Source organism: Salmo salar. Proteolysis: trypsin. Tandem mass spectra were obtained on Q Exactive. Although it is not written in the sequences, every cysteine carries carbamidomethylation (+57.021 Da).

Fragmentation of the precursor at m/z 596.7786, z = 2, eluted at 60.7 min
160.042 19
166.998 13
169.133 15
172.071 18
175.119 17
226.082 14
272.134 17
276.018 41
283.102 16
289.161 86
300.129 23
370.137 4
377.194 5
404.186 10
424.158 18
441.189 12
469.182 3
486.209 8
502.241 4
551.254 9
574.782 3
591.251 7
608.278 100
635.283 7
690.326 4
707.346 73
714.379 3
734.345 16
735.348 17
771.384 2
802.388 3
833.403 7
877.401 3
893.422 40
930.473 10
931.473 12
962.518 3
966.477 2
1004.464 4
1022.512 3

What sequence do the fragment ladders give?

Precursor m/z 596.7786, charge 2+, neutral mass 1191.543 Da.

y ladder from the C-terminus, baseline water + proton = 19.018:
y1 175.119: +156.101 = R
y2 289.161: +114.042 = N
y3 404.186: +115.025 = D
y4 551.254: +147.068 = F
y5 608.278: +57.024 = G
y6 707.346: +99.068 = V
y7 893.422: +186.076 = W
Going from the last y ion to the whole peptide (MH+): 299.13 = residues left unassigned

We read the b series from the N-terminus, starting from a proton (1.007):
b2 172.071: +171.064 = possibly G + N (order not shown)
b3 300.129: +128.058 = Q
b4 486.209: +186.080 = W

Result: <171.064>QWVGFDNR, incomplete where a mass is shown.

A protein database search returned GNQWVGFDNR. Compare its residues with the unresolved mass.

GN weighs 171.064, for the gap of 171.064.
Whole peptide: calculated 1191.542 Da, measured 1191.543.

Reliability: high
Interpreted peaks: b2 172.071; y1 175.119; a3 272.134; b3-NH3 283.102; y2 289.161; b3 300.129; y3 404.186; b4-NH3 469.182; b4 486.209; y8-H2O^2 502.241; y4 551.254; y5-NH3 591.251; y5 608.278; y6 707.346; y7 893.422; y8-NH3 1004.464